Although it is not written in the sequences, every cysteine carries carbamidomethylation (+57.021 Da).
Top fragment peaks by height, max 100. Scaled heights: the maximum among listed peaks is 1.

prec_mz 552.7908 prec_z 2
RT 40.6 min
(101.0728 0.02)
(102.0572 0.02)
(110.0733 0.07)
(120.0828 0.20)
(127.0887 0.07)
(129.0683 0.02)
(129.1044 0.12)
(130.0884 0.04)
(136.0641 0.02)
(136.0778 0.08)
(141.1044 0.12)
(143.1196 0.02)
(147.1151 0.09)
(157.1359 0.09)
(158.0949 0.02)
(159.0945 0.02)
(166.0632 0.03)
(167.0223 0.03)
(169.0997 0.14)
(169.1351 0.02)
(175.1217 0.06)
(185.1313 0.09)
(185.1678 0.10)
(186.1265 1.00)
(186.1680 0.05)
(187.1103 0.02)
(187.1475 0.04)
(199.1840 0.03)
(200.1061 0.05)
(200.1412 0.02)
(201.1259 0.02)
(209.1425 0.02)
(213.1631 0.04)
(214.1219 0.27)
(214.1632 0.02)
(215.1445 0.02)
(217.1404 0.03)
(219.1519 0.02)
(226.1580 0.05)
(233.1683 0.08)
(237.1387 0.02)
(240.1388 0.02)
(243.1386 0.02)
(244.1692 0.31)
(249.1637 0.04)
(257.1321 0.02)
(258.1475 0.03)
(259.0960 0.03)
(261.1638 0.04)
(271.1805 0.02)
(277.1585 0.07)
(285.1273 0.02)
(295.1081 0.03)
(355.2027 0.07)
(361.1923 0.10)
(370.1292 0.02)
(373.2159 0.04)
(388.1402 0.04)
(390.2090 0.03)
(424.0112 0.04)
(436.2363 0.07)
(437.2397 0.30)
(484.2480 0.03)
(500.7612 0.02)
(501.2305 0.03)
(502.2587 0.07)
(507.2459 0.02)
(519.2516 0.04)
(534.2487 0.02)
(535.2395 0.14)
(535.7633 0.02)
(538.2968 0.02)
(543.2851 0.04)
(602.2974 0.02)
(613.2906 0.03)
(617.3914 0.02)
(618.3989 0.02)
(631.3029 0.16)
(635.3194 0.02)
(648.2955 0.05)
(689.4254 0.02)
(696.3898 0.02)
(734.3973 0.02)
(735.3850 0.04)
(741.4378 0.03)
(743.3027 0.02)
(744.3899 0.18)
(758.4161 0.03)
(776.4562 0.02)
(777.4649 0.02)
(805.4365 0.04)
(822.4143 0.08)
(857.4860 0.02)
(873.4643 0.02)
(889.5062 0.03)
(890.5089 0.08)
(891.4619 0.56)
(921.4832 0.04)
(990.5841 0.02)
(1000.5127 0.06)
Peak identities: 147.1151 [y1 +K] | 244.1692 [y2 +P] | 373.2159 [y3 +E] | 502.2587 [y4 +E] | 631.3029 [y5 +E] | 744.3899 [y6 +I] | 891.4619 [y7 +F] | 214.1219 [b2 +NV] | 361.1923 [b3 +F] | 129.1044 [y1-H2O] | 130.0884 [y1-NH3] | 226.1580 [y2-H2O] | 355.2027 [y3-H2O] | 484.2480 [y4-H2O] | 613.2906 [y5-H2O] | 186.1265 [a2] | 215.1445 [IE-CO internal] | 233.1683 [FI-CO internal] | 243.1386 [IE internal] | 259.0960 [EE internal] | 261.1638 [FI internal] | 370.1292 [EEE-H2O internal] | 388.1402 [EEE internal] | 390.2090 [FIE internal] | 501.2305 [IEEE internal] | 519.2516 [FIEE internal] | 102.0572 [imm(E)] | 120.0828 [imm(F)]
Candidate: NVFIEEEPK
ID confidence: 99%
Modifications: none; Molecular formula: C50H77N11O17; Matched intensity: 55%; Backbone bonds with an ion: 7 of 8; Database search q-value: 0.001; Measured neutral mass: 1103.567 Da

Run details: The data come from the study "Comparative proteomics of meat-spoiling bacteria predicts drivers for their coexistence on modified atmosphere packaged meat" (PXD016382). The sample: material: bacterial cells; medium: meat simulation medium; time: exponential growth phase. Digest: trypsin. The fragmentation method was HCD, and the measurements were made on Q Exactive HF-X.